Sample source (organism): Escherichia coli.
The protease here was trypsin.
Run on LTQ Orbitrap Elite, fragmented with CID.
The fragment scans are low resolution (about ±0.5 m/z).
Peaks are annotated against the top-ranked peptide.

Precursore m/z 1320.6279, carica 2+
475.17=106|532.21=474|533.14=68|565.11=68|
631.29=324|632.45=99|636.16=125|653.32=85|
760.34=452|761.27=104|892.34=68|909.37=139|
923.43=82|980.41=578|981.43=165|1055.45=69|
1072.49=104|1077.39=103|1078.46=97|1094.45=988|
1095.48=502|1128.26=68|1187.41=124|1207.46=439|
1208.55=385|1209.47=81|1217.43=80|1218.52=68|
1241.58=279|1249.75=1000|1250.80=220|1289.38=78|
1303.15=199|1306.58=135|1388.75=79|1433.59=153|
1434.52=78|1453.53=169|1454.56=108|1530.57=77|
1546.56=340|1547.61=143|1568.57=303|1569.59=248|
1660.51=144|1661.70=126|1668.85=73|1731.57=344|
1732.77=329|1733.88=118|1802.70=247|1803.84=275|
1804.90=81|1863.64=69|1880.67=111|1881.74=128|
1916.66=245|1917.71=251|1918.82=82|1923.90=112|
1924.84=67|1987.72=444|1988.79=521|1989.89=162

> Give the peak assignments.
475.17 = y(5), 532.21 = y(6) +G, 631.29 = y(7) +V, 760.34 = y(8) +E, 923.43 = y(9) +Y, 980.41 = y(10) +G, 1094.45 = y(11) +N, 1207.46 = y(12) +I, 1306.58 = y(13) +V, 1453.53 = y(14) +M[+15.9949], 1568.57 = y(15) +D, 1731.57 = y(16) +Y, 1802.70 = y(17) +A, 1916.66 = y(18) +N, 1987.72 = y(19) +A, 1249.75 = y(24)++, 653.32 = b(7), 909.37 = b(10) +ANA, 1072.49 = b(11) +Y, 1187.41 = b(12) +D, 1433.59 = b(14) +M[+15.9949]V, 1546.56 = b(15) +I, 1660.51 = b(16) +N, 1880.67 = b(18) +GY, 1077.39 = y(11)-NH3, 1289.38 = y(13)-NH3, 636.16 = b(7)-NH3, 892.34 = b(10)-NH3, 1055.45 = b(11)-NH3, 1863.64 = b(18)-NH3, 533.14 = y(6) iso1, 632.45 = y(7) iso1, 761.27 = y(8) iso1, 981.43 = y(10) iso1, 1095.48 = y(11) iso1, 1208.55 = y(12) iso1, 1434.52 = b(14) iso1, 1454.56 = y(14) iso1, 1547.61 = b(15) iso1, 1569.59 = y(15) iso1, 1661.70 = b(16) iso1, 1732.77 = y(16) iso1, 1803.84 = y(17) iso1, 1881.74 = b(18) iso1, 1917.71 = y(18) iso1, 1988.79 = y(19) iso1

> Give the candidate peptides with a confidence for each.
AAPENAVANAYDM[+15.9949]VINGYEVGGGSVR
Match confidence: high, 99%
Competing matches: none

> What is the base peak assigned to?
Identity of m/z 1249.75: y(24)++ - the last 24 residues (PENAVANAYDMVINGYEVGGGSVR), charge 2+.

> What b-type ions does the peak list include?
b7, b10, b11, b12, b14, b15, b16 and b18.